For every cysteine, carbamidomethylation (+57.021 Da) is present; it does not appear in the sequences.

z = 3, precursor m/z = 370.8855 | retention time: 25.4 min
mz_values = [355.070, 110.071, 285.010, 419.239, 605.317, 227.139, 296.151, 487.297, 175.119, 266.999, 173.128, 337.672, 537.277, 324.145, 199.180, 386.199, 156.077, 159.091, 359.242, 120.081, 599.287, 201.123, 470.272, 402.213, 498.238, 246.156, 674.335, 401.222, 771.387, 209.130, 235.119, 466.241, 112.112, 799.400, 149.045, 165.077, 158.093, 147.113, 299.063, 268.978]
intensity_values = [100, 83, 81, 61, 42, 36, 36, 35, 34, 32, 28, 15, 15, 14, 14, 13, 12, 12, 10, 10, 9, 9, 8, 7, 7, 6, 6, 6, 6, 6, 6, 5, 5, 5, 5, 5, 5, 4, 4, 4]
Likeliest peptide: LLLPHAGYAR [0.99]
Elemental formula: C52H83N15O12 | Precursor mass error: +0.1 ppm | Share of listed intensity explained: 33% | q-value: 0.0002 | Observed mass: 1109.635 Da | Residues the ladder does not order: G7-Y8
Marked peaks:
imm(H)	110.07
int LPHA	419.24
y1	175.12
y6^2+	337.67
y5	537.28
a2	199.18
y7^2+	386.20
y2	246.16
y6	674.34
y7	771.39
y4	466.24
y1-NH3	158.09

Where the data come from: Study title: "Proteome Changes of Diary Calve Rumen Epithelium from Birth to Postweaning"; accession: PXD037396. Organism of origin: Bos taurus. Recorded for this sample: strain: Holstein; material: rumen epithelium. Proteins were digested with trypsin. Spectra were acquired by HCD fragmentation; the instrument was Q Exactive HF.